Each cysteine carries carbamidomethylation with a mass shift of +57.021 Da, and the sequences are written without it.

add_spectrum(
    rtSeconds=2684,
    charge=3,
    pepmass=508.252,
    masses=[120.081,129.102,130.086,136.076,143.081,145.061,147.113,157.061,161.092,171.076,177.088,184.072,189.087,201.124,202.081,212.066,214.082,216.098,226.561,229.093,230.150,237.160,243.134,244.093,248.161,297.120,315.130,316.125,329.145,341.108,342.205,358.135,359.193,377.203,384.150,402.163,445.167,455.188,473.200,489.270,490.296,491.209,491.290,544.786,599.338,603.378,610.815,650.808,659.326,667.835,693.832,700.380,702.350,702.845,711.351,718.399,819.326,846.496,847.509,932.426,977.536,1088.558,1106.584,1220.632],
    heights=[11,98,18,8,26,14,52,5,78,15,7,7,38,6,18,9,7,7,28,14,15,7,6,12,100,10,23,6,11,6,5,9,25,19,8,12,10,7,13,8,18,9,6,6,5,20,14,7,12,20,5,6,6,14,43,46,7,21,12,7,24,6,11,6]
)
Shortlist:
1. TSNNEMKDLLETK (0.99)
Monoisotopic mass: 1521.7345 Da
Matched intensity: 73%
Bonds covered: 11 of 12
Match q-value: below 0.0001
Protein: S-layer protein (Ferpe_1923, H9UEM9)
Location: 239-251
Taxon: Fervidobacterium pennivorans
Neutral mass: 1521.734 Da
Peak annotations:
  129.102 y1-H2O
  130.086 y1-NH3
  147.113 y1
  161.092 a2
  171.076 b2-H2O
  184.072 int SN-H2O
  189.087 b2
  202.081 int SN
  216.098 int NE-CO
  229.093 int NN
  230.150 y2-H2O
  243.134 int LE
  244.093 int NE
  248.161 y2
  316.125 int SNN
  342.205 int DLL
  358.135 int NNE
  359.193 y3-H2O
  377.203 y3
  445.167 int SNNE
  489.270 y8^2
  544.786 y9-H2O^2
  603.378 y5
  610.815 y10^2
  659.326 y11-NH3^2
  667.835 y11^2
  702.350 y12-H2O^2
  702.845 y12-NH3^2
  711.351 y12^2
  718.399 y6
  846.496 y7
  977.536 y8
  1088.558 y9-H2O
  1106.584 y9
  1220.632 y10

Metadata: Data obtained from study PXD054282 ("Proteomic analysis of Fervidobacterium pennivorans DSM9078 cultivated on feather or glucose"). This sample is of Fervidobacterium pennivorans DSM 9078 origin. Digest: trypsin. Spectrometer: Orbitrap Exploris 480.